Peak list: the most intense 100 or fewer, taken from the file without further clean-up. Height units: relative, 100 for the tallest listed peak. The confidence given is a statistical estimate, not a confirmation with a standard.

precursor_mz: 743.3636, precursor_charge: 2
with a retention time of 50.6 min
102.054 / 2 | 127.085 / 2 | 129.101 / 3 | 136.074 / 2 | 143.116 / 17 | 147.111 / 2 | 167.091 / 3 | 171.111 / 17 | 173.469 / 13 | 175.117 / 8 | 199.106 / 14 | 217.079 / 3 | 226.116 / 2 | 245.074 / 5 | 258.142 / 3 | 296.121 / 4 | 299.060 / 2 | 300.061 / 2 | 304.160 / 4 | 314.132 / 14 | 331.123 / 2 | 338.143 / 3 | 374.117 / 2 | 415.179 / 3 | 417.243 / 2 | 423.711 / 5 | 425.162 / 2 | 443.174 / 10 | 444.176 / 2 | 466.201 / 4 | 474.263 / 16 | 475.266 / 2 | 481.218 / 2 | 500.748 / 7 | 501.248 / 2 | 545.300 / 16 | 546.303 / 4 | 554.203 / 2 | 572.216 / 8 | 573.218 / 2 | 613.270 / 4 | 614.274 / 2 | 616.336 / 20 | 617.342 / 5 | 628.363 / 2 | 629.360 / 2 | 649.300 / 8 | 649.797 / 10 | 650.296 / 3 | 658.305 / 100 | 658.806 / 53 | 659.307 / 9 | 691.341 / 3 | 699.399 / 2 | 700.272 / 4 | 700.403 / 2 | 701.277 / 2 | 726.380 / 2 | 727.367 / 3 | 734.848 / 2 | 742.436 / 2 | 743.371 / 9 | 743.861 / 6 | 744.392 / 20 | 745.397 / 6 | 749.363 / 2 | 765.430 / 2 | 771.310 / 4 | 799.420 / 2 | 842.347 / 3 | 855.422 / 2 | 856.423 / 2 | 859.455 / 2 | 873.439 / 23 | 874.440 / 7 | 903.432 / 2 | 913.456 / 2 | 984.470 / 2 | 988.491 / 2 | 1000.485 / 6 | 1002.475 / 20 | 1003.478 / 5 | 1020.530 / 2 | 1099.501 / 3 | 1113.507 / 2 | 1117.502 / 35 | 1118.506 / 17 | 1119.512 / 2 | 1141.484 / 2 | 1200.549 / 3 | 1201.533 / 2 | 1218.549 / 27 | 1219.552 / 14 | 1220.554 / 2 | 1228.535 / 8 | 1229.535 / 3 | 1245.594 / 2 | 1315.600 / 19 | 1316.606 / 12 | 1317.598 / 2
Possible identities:
1. GIPTDEEQAAGLER (prob. 0.99)
Intensity explained: 77%
Source protein: Cytochrome c oxidase subunit 5B, mitochondrial (H4Q32_009627, A0ABQ8M5G2)
Protein positions: 33-46
Fragment ions: immonium E (102.054), a2 (143.116), b2 (171.111), y1 (175.117), internal PT (199.106), internal TD (217.079), internal DE (245.074), internal PTD-H2O (296.121), y2 (304.160), internal PTD (314.132), internal DEE (374.117), y3 (417.243), internal PTDE (443.174), internal PTDE isotope (444.176), y4 (474.263), y4 isotope (475.266), y5 (545.300), y5 isotope (546.303), internal PTDEE (572.216), internal PTDEE isotope (573.218), y6 (616.336), y6 isotope (617.342), y12-H2O^2+ (649.300), y12-NH3^2+ (649.797), y12-NH3^2+ isotope (650.296), y12^2+ (658.305), y12^2+ isotope (658.806), y12^2+ 2nd isotope (659.307), internal PTDEEQ (700.272), internal PTDEEQ isotope (701.277), y7-H2O (726.380), y7-NH3 (727.367), precursor-NH3^2+ (734.848), y8-H2O (855.422), y8-H2O isotope (856.423), y8 (873.439), y8 isotope (874.440), y9-H2O (984.470), y9 (1002.475), y9 isotope (1003.478), y10-H2O (1099.501), y10 (1117.502), y10 isotope (1118.506), y10 2nd isotope (1119.512), y11-H2O (1200.549), y11-NH3 (1201.533), y11 (1218.549), y11 isotope (1219.552), y11 2nd isotope (1220.554), y12 (1315.600), y12 isotope (1316.606), y12 2nd isotope (1317.598)

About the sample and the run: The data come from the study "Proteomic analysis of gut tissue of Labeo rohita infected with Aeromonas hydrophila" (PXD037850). Taxon: Labeo rohita. Sample details: material: intestine tissue; treatment: vehicle (PBS injection); time: 48 hours post infection. The proteins had been digested by trypsin. Run on Orbitrap Fusion, fragmented with HCD.